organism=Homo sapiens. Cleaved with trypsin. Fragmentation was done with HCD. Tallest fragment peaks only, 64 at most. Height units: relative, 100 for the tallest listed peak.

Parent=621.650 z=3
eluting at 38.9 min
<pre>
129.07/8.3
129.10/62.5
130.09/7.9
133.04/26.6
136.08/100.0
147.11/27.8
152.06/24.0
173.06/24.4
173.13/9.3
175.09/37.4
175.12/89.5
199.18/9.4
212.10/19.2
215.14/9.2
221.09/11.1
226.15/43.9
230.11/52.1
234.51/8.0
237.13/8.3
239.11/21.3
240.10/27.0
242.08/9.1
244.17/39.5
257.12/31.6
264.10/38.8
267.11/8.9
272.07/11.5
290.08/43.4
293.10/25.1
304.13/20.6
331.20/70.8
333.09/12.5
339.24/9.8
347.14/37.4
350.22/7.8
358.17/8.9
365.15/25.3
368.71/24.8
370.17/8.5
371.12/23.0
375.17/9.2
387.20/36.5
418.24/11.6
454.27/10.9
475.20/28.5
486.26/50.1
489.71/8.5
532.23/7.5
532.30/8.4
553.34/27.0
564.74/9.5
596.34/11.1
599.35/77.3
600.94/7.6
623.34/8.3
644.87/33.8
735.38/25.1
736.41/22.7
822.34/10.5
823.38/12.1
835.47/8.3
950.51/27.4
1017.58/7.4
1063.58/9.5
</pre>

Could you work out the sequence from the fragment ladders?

The precursor has m/z 621.650 and charge 3+, which gives a neutral mass of 1861.928 Da.

Starting from water plus a proton (19.018), the y series reads from the C-terminus:
y1 175.12: +156.10 = R
y3 387.20: +212.08 = a gap that could be D + P
y4 486.26: +99.06 = V
y5 599.35: +113.09 = L/I
y6 736.41: +137.06 = H
y7 835.47: +99.06 = V
y8 950.51: +115.04 = D
y9 1063.58: +113.07 = L/I
Whole peptide (MH+) minus the last y ion: 799.36 = an unassigned stretch

b ions read from the N-terminal end; the starting point is a proton (1.007):
b 173.06: +172.05 = a gap that could be D + G
b 333.09: +160.03 = C(+57.02)

b 333.09 plus y 1063.58 differs from the neutral mass plus two protons by 467.27 = an unassigned stretch

That gives <gap 172.05>C[+57.0215]<gap 467.27>LDVHLV<gap 212.08>R; these steps do not settle the rest. I and L are not distinguished.

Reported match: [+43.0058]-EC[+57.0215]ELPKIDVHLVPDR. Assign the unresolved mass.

[+43.0058]-E accounts for the 172.05 gap (calc. 172.048).
ELPK accounts for the 467.27 gap (calc. 467.274).
PD accounts for the 212.08 gap (calc. 212.080).
Whole peptide: calculated 1861.936 Da, measured 1861.928.

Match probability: 99%
Matched peaks: imm C(cam) at 133.04; b1 at 173.06; y1 at 175.12; b2 at 333.09; int. LPK at 339.24; int. VHL at 350.22; y6²⁺ at 368.71; y3-NH3 at 370.17; y3 at 387.20; y7²⁺ at 418.24; int. PKID at 454.27; y4 at 486.26; y9²⁺ at 532.30; y10²⁺ at 596.34; y5 at 599.35; y11²⁺ at 644.87; y6 at 736.41; y7 at 835.47; y8 at 950.51; y9 at 1063.58